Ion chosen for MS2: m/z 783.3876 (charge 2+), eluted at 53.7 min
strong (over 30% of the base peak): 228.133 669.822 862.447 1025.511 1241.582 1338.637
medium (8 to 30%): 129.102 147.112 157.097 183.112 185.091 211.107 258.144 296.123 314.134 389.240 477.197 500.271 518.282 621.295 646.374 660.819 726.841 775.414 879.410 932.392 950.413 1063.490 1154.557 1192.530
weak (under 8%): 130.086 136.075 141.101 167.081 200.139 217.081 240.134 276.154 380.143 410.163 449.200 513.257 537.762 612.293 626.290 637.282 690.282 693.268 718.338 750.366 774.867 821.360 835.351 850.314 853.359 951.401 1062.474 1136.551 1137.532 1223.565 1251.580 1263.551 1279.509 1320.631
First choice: INPSEYSEKELEK
Probability: 99%
Lower-ranked matches: none
Modifications: none; Precursor mass error: -0.9 ppm; Share of listed intensity explained: 79%
Labelled peaks:
- 129.102: y1-H2O
- 130.086: y1-NH3
- 136.075: imm(Y)
- 147.112: y1
- 157.097: internal-PS-CO
- 167.081: internal-PS-H2O
- 185.091: internal-PS
- 200.139: a2
- 211.107: b2-NH3
- 217.081: internal-SE
- 228.133: b2
- 258.144: y2-H2O
- 276.154: y2
- 296.123: internal-PSE-H2O
- 314.134: internal-PSE
- 380.143: internal-SEY
- 389.240: y3
- 477.197: internal-PSEY
- 500.271: y4-H2O
- 513.257: y8++
- 518.282: y4
- 612.293: y10-H2O++
- 621.295: y10++
- 646.374: y5
- 660.819: y11-H2O++
- 669.822: y11++
- 693.268: internal-PSEYSE
- 726.841: y12++
- 774.867: prec-NH3++
- 775.414: y6
- 862.447: y7
- 1025.511: y8
- 1136.551: y9-H2O
- 1137.532: y9-NH3
- 1154.557: y9
- 1223.565: y10-H2O
- 1241.582: y10
- 1320.631: y11-H2O
- 1338.637: y11

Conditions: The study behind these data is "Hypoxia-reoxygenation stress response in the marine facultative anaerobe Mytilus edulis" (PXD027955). This one is from Mytilus edulis. Sample details: material: digestive gland mitochondria; extract: phosphoprotein enrichment; treatment: normoxic control. The digestion used trypsin. Spectra were acquired on Q Exactive.